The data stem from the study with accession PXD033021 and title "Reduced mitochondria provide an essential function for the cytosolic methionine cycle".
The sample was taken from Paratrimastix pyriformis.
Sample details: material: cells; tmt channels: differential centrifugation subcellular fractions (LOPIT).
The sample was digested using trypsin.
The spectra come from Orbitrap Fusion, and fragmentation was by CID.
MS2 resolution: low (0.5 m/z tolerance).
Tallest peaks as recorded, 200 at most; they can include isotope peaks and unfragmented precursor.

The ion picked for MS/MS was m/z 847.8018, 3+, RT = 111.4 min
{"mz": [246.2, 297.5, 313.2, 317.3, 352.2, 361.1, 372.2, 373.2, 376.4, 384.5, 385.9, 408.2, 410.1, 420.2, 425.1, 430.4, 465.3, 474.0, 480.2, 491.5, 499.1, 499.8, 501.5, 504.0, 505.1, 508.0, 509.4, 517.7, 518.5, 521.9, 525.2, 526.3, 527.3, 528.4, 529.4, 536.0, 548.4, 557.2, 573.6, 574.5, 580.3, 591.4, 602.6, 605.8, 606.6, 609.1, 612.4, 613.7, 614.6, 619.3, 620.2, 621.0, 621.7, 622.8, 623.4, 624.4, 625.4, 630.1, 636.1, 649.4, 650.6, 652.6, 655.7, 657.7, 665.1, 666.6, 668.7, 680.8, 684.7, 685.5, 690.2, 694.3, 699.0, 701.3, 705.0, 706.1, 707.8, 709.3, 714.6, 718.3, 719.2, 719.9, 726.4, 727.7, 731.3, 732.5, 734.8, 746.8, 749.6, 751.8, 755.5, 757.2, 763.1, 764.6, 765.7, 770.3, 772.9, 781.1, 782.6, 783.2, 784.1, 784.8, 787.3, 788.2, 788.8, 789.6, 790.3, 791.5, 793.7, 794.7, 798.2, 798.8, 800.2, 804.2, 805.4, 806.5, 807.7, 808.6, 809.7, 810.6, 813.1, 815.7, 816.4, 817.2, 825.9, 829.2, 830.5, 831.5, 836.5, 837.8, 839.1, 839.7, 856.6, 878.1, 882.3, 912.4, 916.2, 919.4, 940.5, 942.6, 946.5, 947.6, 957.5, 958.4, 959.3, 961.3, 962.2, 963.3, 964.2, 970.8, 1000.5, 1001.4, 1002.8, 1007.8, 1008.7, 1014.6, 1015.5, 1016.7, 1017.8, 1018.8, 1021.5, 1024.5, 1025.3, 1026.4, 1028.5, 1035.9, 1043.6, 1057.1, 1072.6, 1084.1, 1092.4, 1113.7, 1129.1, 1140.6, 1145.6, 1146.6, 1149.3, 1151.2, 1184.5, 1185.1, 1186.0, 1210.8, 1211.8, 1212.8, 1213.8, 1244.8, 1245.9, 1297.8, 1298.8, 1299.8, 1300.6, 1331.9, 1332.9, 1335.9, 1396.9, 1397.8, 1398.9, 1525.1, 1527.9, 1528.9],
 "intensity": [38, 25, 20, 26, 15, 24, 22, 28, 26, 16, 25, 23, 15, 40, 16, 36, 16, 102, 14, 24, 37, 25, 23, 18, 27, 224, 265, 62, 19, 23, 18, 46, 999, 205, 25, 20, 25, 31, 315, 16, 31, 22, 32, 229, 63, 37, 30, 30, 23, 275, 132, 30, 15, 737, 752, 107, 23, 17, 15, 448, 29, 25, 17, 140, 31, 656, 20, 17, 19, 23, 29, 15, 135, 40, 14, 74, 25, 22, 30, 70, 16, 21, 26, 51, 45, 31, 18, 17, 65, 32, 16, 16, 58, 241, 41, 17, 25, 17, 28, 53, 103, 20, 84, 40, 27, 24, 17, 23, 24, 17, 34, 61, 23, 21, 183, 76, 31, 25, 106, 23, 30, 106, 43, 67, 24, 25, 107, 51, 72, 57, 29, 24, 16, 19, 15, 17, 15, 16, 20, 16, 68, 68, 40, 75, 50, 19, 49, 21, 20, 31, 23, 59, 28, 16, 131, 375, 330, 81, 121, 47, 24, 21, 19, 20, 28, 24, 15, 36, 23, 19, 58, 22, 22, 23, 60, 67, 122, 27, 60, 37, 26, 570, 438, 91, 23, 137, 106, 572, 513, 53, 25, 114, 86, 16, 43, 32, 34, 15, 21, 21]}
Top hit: [TMT6plex]-SPLPPPQAQVSPVPADETAALAR (confidence 99%)
Formula: C110[13C]4H186N29[15N]O35; Intensity explained: 48%; Backbone bonds with an ion: 12 of 22; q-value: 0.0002; Source protein: Alpha-1,3/1,6-mannosyltransferase ALG2 (PAPYR_3343, A0ABQ8UMC4); Neutral mass: 2540.384 Da; Order not shown by the fragments: P2-L3, P4-Q7, P14-T18, A20-L21, A22-R23
Peak annotations: y(2) 246.2, b(1) 317.3, y(4) 430.4, b(7)^2 474.0, y(5) 501.5, y(10)^2 508.0, b(3)-H2O 509.4, b(3) 527.3, b(3) M+1 528.4, b(9)^2 573.6, y(12)^2 605.8, y(13)^2 649.4, b(11)-H2O^2 657.7, b(11)^2 666.6, y(14)^2 699.0, b(13)^2 764.6, y(10) 1014.6, b(8) 1017.8, b(8) M+1 1018.8, y(11) 1113.7, y(12) 1210.8, y(12) M+1 1211.8, b(10) 1244.8, b(10) M+1 1245.9, y(13) 1297.8, y(13) M+1 1298.8, b(11) 1331.9, b(11) M+1 1332.9, y(14) 1396.9, y(14) M+1 1397.8, b(13) 1527.9, b(13) M+1 1528.9